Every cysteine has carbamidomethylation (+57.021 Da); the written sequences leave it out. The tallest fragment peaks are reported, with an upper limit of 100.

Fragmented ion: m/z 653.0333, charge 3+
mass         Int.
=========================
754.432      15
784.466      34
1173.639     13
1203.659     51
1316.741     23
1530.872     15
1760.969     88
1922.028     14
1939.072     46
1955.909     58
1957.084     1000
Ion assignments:
- 1957.08: precursor
- 1760.97: y15
- 1203.66: y11
- 784.47: y7
- 1316.74: y12
- 1530.87: y13
- 754.43: b6
Assignment: PVTEK[hydroxyisobutyryl]LPANHPLLTGQR (low)

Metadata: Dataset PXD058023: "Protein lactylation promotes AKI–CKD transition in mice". Taxon: Mus musculus. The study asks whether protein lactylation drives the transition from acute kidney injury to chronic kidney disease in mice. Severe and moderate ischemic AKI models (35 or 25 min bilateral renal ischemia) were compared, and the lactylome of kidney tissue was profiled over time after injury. The sample: material: kidney. Digestion enzyme: trypsin. The mass spectrometer used for acquisition was timsTOF Pro. Fragments with a clear isotope pattern were recalculated as singly charged ions.